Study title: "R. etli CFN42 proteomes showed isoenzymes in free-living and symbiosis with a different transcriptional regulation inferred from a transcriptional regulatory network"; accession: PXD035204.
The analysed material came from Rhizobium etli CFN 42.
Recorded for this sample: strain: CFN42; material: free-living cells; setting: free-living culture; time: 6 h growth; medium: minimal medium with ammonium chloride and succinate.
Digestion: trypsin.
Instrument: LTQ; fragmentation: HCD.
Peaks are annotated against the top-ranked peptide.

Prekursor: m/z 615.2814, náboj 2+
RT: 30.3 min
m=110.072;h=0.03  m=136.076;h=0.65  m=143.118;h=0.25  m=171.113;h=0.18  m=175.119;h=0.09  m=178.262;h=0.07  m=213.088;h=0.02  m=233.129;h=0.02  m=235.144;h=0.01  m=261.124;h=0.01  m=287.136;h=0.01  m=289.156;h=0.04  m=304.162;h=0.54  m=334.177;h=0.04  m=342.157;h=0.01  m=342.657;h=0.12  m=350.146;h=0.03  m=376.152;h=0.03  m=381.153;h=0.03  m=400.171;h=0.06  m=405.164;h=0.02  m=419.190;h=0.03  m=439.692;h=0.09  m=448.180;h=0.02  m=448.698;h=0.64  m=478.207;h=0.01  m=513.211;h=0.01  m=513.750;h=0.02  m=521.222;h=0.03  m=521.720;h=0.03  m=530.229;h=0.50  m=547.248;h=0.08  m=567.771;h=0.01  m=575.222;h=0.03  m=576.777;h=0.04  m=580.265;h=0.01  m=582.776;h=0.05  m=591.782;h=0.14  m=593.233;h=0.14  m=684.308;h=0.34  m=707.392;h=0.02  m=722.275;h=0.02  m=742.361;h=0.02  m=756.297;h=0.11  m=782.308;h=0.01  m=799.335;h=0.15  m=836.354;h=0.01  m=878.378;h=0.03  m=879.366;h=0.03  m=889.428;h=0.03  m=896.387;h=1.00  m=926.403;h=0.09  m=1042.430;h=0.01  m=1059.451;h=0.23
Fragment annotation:
175.12 y1
304.16 y2
419.19 y3
547.25 y4
684.31 y5
342.66 y5²⁺
799.34 y6
400.17 y6²⁺
896.39 y7
448.70 y7²⁺
1059.45 y8
530.23 y8²⁺
171.11 b2
334.18 b3
926.40 b8
287.14 y2-NH3
782.31 y6-NH3
878.38 y7-H2O
879.37 y7-NH3
439.69 y7-H2O²⁺
1042.43 y8-NH3
521.22 y8-H2O²⁺
521.72 y8-NH3²⁺
143.12 a2
213.09 int. PD
233.13 int. YP-CO
261.12 int. YP
350.15 int. PDH
376.15 int. YPD
381.15 int. DHQ
478.21 int. PDHQ
513.21 int. YPDH
593.23 int. PDHQD
722.28 int. PDHQDE
110.07 immonium H
136.08 immonium Y
Sequence: AVYPDHQDER
Chance of being right: 99%
Chemical formula: C52H76N16O19 | Calculated mass: 1228.5473 Da | Error: +0.8 ppm | Intensity explained: 89% | Backbone bonds with an ion: 8 of 9 | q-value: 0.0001 | Taxon: Rhizobium etli | Stretches of unproven order: A1-V2